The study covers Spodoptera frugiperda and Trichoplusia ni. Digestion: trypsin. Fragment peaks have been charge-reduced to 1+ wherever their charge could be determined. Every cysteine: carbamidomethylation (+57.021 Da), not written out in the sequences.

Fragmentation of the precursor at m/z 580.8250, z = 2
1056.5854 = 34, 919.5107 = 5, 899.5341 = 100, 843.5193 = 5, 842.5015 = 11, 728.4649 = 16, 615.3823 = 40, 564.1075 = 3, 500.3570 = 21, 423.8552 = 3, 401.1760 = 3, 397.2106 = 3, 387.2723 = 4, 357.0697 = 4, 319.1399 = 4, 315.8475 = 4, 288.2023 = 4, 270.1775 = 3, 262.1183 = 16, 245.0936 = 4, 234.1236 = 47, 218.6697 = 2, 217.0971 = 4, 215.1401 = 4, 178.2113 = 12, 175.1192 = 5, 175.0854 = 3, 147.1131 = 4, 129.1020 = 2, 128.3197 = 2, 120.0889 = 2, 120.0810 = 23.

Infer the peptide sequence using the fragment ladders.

The precursor ion at m/z 580.8250 carries charge 2+, so its neutral mass is 1159.635 Da.

Start at 19.018 (water plus a proton) and follow the y series from the C-terminus:
y1 175.1192: +156.1014 = R
y2 288.2023: +113.0831 = L/I
y3 387.2723: +99.0700 = V
y4 500.3570: +113.0847 = L/I
y5 615.3823: +115.0253 = D
y6 728.4649: +113.0826 = L/I
y7 842.5015: +114.0366 = N
y8 899.5341: +57.0326 = G
From the end of the y ladder to the whole peptide (MH+): 261.11 = a gap that may be F + N (this step gives no order)

Stepping through the b ions from the N-terminus, beginning from a proton (1.007):
b2 262.1183: +261.1110 = a gap that may be F + N (this step gives no order)
b3 319.1399: +57.0216 = G

Result: [261.1110 Da]GNLDLVLR, incomplete where a mass is shown. I and L are not distinguished.

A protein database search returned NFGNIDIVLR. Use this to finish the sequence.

The gap of 261.1110 is NF, calculated 261.111.
Calculated mass 1159.635 Da; observed 1159.635 Da.

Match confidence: very strong, 99%
Peaks accounted for: {"y1": 175.1192, "y2": 288.2023, "y3": 387.2723, "y4": 500.3570, "y5": 615.3823, "y6": 728.4649, "y7": 842.5015, "y8": 899.5341, "b2": 262.1183, "b3": 319.1399, "b2-NH3": 245.0936, "a2": 234.1236, "imm. F": 120.0810}